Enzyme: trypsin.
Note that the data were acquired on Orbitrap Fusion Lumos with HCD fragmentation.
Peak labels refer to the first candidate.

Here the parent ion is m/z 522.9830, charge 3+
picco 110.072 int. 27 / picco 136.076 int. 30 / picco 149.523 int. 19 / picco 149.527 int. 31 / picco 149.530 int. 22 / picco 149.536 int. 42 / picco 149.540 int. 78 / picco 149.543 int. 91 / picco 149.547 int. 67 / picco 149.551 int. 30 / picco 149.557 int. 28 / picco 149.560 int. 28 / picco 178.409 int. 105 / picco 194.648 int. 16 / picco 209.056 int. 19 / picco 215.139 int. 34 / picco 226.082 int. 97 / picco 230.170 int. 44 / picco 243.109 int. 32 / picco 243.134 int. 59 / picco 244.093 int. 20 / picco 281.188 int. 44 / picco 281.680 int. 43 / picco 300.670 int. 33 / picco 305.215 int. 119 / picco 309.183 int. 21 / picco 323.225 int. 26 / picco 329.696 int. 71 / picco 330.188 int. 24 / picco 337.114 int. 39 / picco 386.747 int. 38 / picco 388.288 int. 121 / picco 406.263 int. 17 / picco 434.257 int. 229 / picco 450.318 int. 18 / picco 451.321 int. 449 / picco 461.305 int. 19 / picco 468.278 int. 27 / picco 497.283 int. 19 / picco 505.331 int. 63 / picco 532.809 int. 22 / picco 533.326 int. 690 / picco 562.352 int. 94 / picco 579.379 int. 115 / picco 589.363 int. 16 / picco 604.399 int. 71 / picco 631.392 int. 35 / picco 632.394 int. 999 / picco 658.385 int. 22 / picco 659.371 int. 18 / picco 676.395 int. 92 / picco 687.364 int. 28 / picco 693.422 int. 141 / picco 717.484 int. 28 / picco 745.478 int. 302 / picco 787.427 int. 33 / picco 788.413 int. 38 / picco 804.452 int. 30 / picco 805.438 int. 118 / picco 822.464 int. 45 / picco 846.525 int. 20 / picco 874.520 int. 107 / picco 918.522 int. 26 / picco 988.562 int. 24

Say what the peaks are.
632.394  b3
533.326  b2
451.321  y1
745.478  b4
434.257  b1
693.422  y3
305.215  intact tag
805.438  y4-NH3
579.379  y2
874.520  b5
226.082  EN-H2O internal
562.352  y2-NH3
676.395  y3-NH3
604.399  a3
505.331  a2
243.134  LE internal
822.464  y4
281.680  y2-NH3^2
215.139  LE-CO internal
243.109  NQ internal
804.452  y4-H2O
717.484  a4
468.278  y5^2
918.522  y5-NH3
988.562  b6
244.093  EN internal
846.525  a5
406.263  a1

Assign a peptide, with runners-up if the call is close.
[+304.2071]-EVVLENQK[+304.2071] (very strong)

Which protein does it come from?
Paladin (PALD1, Q9ULE6), residues 390 to 397.